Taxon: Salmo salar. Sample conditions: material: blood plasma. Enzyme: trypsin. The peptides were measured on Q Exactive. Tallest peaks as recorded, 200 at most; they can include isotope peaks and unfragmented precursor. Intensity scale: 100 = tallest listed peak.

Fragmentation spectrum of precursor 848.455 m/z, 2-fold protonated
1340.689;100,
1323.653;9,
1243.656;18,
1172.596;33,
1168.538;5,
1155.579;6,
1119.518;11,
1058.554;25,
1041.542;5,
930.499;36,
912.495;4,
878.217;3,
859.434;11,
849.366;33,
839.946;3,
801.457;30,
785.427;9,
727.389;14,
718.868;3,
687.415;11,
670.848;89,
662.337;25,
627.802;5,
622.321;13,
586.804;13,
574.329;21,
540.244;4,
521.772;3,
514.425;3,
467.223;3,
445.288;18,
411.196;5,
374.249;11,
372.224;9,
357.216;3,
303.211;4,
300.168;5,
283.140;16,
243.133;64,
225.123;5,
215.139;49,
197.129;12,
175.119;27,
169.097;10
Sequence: ELLPANQENLEAAKR, 99%
Modifications: none
Formula: C72H122N22O25
Calculated monoisotopic mass: 1694.8951 Da
Cleavages seen: 13 of 14
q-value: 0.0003
Taxon: Salmo salar
Order not fixed by the main ion series: E1-L2
Peaks accounted for:
169.097	int(PA)
175.119	y1
215.139	a2
225.123	b2-H2O
243.133	b2
283.140	int(PAN)
303.211	y2
374.249	y3
411.196	int(PANQ)
445.288	y4
540.244	int(PANQE)
574.329	y5
586.804	y10++
622.321	y11++
662.337	y12-NH3++
670.848	y12++
687.415	y6
727.389	y13++
801.457	y7
839.946	p-NH3++
912.495	y8-H2O
930.499	y8
1041.542	y9-NH3
1058.554	y9
1155.579	y10-NH3
1172.596	y10
1323.653	y12-NH3
1340.689	y12